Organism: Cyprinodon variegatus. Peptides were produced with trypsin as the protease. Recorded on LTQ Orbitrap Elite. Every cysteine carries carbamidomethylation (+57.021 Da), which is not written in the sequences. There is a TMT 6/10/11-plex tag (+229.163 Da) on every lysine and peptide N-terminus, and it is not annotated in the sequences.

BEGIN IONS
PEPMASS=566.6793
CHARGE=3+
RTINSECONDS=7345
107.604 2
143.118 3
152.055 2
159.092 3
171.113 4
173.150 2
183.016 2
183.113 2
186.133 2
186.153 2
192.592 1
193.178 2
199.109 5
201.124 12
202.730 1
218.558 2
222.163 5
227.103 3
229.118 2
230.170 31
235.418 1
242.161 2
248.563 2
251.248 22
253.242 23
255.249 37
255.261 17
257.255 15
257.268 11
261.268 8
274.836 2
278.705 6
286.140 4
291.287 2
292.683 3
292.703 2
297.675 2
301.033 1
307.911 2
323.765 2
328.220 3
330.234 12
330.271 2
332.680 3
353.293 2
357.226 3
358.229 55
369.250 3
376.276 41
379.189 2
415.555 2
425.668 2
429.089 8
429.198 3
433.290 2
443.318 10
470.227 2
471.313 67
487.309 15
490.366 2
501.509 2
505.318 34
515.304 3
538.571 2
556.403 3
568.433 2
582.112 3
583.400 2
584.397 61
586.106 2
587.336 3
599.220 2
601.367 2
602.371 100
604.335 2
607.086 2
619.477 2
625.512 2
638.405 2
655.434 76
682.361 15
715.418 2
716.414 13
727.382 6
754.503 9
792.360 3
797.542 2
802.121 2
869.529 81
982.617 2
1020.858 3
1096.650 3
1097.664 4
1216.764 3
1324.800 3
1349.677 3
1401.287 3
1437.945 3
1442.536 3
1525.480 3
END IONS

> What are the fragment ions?
376.276 = y1, 505.318 = y2, 602.371 = y3, 716.414 = y4, 358.229 = b1, 471.313 = b2, 584.397 = b3, 655.434 = b4, 754.503 = b5, 869.529 = b6, 982.617 = b7, 1096.650 = b8, 487.309 = y2-H2O, 292.683 = y3-H2O++, 638.405 = b4-NH3, 330.234 = a1, 443.318 = a2, 556.403 = a3, 143.118 = int. AV-CO, 171.113 = int. AV, 199.109 = int. PE-CO, 201.124 = int. DI-CO, 227.103 = int. PE, 229.118 = int. DI, 286.140 = int. AVD, 230.170 = tag ion

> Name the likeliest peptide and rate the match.
- QIIAVDINPEK - 99%

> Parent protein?
Alcohol dehydrogenase 1-like (A0A3Q2GMJ4), residues 219 to 229.

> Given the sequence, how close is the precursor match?
Taking 566.6782 as the calculated m/z, the error equals +1.9 ppm.

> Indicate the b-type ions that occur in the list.
b1, b2, b3, b4, b5, b6, b7 and b8.